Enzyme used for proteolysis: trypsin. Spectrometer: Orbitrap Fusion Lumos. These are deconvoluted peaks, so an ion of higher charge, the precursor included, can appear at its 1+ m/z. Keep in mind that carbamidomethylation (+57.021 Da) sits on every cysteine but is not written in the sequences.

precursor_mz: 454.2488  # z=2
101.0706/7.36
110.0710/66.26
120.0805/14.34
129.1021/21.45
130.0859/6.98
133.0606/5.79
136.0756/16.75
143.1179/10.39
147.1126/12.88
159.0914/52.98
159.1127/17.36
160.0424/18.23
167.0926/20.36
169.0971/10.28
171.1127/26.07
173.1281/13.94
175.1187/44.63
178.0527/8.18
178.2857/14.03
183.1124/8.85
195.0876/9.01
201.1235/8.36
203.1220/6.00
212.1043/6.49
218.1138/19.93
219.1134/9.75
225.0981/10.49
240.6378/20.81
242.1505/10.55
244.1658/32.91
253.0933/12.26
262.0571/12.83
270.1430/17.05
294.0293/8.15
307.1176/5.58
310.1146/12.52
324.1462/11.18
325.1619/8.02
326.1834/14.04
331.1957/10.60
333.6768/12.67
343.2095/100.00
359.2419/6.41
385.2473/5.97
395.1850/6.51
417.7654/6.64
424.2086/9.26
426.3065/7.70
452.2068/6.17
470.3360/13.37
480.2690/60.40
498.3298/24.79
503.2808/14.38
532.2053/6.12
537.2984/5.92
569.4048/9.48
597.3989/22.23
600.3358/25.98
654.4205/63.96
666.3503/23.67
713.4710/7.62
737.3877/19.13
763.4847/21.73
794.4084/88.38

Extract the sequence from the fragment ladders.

Precursor m/z = 454.2488, charge = 2+, neutral mass = 906.483 Da.

Series: y; read from: C-terminus; start: water plus a proton (19.018):
y1 175.1187: +156.1009 = R
y3 343.2095: +168.0908 = a gap consistent with A + P
y4 480.2690: +137.0595 = H
y5 666.3503: +186.0813 = W
y6 737.3877: +71.0374 = A
y7 794.4084: +57.0207 = G
What remains between the final y ion and the whole peptide (MH+)? 113.08 = L/I

b series read N-terminus first; origin at a proton (1.007):
b2 171.1127: +170.1054 = a gap consistent with A + V, or G + L/I
b3 242.1505: +71.0378 = A

Partial sequence: LGAWH<gap 168.0908>R. L stands for leucine or isoleucine, which have the same mass.

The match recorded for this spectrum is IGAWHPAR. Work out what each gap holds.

168.0908 Da is PA, whose residues add up to 168.090.
Whole peptide: calculated 906.482 Da, measured 906.483.

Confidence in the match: confident
Fragment assignments: H immonium at 110.0710; a2 at 143.1179; W immonium at 159.0914; internal PA at 169.0971; b2 at 171.1127; y1 at 175.1187; y4^2 at 240.6378; b3 at 242.1505; internal WH at 324.1462; y5-NH3^2 at 325.1619; y3-NH3 at 326.1834; y5^2 at 333.6768; y3 at 343.2095; internal AWH at 395.1850; internal GAWH at 452.2068; y4 at 480.2690; y5 at 666.3503; y6 at 737.3877; y7 at 794.4084